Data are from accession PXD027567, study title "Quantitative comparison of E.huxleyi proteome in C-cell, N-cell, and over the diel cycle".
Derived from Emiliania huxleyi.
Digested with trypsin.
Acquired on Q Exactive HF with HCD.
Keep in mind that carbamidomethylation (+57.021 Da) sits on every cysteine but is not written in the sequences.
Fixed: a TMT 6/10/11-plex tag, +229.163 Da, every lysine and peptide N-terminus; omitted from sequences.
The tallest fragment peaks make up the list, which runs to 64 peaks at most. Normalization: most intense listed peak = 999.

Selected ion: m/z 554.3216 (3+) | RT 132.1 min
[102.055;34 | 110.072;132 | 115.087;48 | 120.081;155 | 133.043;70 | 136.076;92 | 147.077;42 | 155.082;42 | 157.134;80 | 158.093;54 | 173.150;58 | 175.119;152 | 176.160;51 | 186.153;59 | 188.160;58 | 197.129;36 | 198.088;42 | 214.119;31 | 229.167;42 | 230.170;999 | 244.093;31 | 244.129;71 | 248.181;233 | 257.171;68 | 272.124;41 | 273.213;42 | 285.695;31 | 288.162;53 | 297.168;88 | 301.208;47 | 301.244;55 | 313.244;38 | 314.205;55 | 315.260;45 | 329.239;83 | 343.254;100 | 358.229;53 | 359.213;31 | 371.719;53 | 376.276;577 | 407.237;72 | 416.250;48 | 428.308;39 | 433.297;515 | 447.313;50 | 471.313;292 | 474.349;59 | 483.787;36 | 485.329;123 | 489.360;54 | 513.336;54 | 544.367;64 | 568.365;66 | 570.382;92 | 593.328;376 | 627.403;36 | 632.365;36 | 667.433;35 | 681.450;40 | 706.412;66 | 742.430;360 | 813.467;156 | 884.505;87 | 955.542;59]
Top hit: LQVGDAAAICGK
Certainty: 99%
Other candidates: none close
Modifications: only the fixed ones; Molecular formula: C66[13C]8H127N17[15N]2O21S; Calculated mass: 1659.9384 Da; Precursor error: +2.8 ppm; Matched intensity: 58%; Backbone bonds with an ion: 11 of 11; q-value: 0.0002; Order not shown by the fragments: none
Fragment matches: 133.043 immonium C(cam); 214.119 AAA internal; 230.170 cleaved tag; 244.093 GDA internal; 272.124 VGD internal; 297.168 y3++; 315.260 a1; 343.254 b1; 376.276 y1; 433.297 y2; 471.313 b2; 570.382 b3; 593.328 y3; 627.403 b4; 706.412 y4; 742.430 b5; 813.467 b6; 884.505 b7; 955.542 b8